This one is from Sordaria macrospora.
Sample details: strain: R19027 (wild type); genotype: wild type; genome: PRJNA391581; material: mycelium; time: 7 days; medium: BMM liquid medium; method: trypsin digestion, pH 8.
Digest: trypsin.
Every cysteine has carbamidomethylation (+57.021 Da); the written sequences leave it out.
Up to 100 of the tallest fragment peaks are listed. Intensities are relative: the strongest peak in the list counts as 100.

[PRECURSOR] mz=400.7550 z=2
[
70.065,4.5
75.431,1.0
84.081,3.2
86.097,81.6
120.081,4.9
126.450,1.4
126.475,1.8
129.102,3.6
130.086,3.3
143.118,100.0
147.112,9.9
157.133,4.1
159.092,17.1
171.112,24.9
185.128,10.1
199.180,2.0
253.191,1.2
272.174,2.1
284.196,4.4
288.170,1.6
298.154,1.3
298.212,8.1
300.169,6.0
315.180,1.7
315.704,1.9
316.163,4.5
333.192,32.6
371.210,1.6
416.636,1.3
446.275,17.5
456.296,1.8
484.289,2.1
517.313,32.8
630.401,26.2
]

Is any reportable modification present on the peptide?
Modifications to report: none.

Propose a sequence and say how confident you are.
GLLALWK, probability 98%

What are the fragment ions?
147.112: y1 | 333.192: y2 | 446.275: y3 | 517.313: y4 | 630.401: y5 | 315.704: y5++ | 171.112: b2 | 284.196: b3 | 129.102: y1-H2O | 130.086: y1-NH3 | 315.180: y2-H2O | 316.163: y2-NH3 | 143.118: a2 | 157.133: internal LA-CO | 185.128: internal LA | 272.174: internal LW-CO | 298.212: internal LLA | 300.169: internal LW | 371.210: internal ALW | 484.289: internal LALW | 84.081: K-NH3 immonium | 86.097: L/I immonium | 159.092: W immonium